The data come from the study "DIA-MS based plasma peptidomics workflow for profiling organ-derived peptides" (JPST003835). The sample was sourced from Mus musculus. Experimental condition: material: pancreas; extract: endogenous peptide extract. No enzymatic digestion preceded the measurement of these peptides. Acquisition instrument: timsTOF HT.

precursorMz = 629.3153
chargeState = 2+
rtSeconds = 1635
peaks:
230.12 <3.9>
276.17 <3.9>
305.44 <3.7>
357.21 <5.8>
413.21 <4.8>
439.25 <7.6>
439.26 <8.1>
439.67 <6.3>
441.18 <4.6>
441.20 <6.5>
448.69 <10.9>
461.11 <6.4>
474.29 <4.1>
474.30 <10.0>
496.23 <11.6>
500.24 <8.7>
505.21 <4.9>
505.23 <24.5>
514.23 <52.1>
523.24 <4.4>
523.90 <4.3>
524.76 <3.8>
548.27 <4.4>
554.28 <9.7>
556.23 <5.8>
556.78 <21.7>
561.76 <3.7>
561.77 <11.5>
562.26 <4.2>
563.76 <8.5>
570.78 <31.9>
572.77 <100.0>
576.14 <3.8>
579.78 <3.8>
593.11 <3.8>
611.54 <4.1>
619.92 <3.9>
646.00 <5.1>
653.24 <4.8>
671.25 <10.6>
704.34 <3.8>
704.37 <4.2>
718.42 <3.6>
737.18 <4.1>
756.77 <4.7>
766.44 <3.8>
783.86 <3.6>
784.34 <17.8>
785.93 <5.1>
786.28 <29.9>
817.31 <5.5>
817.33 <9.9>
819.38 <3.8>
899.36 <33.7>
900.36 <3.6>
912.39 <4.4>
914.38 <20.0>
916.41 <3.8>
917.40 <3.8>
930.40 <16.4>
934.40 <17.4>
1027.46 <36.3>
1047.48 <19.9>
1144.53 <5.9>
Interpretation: LPLDDDDDKIV - 0.99
Modifications: none | Calculated monoisotopic mass: 1256.6136 Da | Precursor error: +1.9 ppm | Matched intensity: 60% | Taxon: Mus musculus | Precursor neutral mass: 1256.616 Da
Peak labels: {"DKI internal": 357.21, "b4": 439.26, "PLDD internal": 441.20, "y4": 474.29, "b9-H2O++": 505.23, "b9++": 514.23, "b5": 554.28, "PLDDD internal": 556.23, "b10-H2O++": 561.77, "b10-NH3++": 562.26, "y10-H2O++": 563.76, "b10++": 570.78, "y10++": 572.77, "PLDDDD internal": 671.25, "y6": 704.34, "b7": 784.34, "y7": 819.38, "b8": 899.36, "y8": 934.40, "b9": 1027.46, "y9": 1047.48, "y10": 1144.53}